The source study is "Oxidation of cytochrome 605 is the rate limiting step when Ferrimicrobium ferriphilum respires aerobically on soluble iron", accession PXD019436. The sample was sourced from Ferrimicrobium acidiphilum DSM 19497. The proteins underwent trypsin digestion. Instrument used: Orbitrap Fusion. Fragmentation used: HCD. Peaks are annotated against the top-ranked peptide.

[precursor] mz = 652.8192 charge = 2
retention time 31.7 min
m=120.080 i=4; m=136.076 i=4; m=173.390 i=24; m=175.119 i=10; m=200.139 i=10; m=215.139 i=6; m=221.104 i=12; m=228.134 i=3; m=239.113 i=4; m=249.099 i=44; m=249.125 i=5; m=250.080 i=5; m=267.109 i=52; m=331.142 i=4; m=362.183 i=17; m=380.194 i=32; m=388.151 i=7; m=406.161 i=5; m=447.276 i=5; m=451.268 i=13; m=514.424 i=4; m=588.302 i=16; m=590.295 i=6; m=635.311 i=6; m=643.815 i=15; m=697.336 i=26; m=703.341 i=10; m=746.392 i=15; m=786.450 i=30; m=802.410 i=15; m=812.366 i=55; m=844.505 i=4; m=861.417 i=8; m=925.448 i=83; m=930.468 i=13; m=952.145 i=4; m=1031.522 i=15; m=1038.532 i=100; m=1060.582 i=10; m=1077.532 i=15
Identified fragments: imm. Y (136.076), y(1) (175.119), a(2) (239.113), b(2)-H2O (249.099), b(2) (267.109), b(3)-H2O (362.183), b(3) (380.194), y(3) (451.268), y(9)++ (588.302), b(5)-H2O (590.295), p-H2O++ (643.815), y(5) (697.336), y(6) (812.366), y(7) (925.448), y(8) (1038.532)
Proposed sequence: EHLIDMDYLR
P(correct): 0.99
Modifications: none
Elemental formula: C57H89N15O18S
Precursor mass error: +0.6 ppm
Intensity explained: 66%
Protein match: Protein translocase subunit SecA (secA, A0A0D8FVV7)
Location: 774-783
Order not fixed by the main ion series: M6-D7, Y8-L9
Likely co-fragmented peptide: NLFQVNVEEGR [z=2] - b(2) (228.134), y(6) (703.341), y(7) (802.410), y(8) (930.468), y(9) (1077.532)